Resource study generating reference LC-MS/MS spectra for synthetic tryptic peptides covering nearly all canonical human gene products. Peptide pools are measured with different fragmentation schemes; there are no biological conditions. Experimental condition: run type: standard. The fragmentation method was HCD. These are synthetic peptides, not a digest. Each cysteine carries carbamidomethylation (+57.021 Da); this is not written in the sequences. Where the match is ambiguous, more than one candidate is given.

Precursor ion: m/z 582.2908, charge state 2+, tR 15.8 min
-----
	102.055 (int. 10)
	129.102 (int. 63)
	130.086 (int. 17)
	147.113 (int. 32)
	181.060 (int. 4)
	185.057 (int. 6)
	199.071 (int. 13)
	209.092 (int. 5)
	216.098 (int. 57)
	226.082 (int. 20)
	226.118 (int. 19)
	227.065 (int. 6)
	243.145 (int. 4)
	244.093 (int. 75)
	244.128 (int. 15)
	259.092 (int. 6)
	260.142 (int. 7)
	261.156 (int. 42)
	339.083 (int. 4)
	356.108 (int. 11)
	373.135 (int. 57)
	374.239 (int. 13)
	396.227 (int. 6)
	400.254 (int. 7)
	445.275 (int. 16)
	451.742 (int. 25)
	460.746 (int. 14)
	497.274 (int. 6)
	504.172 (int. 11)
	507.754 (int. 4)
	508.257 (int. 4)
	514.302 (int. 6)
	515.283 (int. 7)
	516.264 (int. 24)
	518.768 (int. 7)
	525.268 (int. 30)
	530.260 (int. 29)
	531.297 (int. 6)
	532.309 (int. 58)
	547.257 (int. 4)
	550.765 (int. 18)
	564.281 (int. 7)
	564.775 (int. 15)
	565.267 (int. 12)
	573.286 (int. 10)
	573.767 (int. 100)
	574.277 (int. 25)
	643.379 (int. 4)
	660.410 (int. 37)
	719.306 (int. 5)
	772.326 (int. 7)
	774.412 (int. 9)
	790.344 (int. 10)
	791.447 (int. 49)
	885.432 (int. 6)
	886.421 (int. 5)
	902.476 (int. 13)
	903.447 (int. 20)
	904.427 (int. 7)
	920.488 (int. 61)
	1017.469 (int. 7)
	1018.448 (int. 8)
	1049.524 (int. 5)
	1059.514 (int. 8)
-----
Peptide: NEEMKSALNK (secure, 99%)
Chemical formula: C47H82N14O18S
Calculated monoisotopic mass: 1162.5652 Da
Precursor neutral mass: 1162.567 Da
Residues the ladder does not order: none
Matched peaks: imm. E = 102.06, y1-H2O = 129.10, y1-NH3 = 130.09, y1 = 147.11, a2 = 216.10, b2-H2O = 226.08, b2-NH3 = 227.07, y2-H2O = 243.15, b2 = 244.09, y2-NH3 = 244.13, internal-EE = 259.09, internal-MK = 260.14, y2 = 261.16, b3-NH3 = 356.11, b3 = 373.14, y3 = 374.24, y7++ = 396.23, internal-KSAL = 400.25, y4 = 445.28, y8-H2O++ = 451.74, y8++ = 460.75, b4 = 504.17, y5-H2O = 514.30, y5-NH3 = 515.28, y9-H2O++ = 516.26, y9++ = 525.27, y5 = 532.31, precursor-H2O++ = 573.29, y6-NH3 = 643.38, y6 = 660.41, b6 = 719.31, b7-H2O = 772.33, y7-NH3 = 774.41, b7 = 790.34, y7 = 791.45, y8-H2O = 902.48, y8 = 920.49, b9 = 1017.47, y9 = 1049.52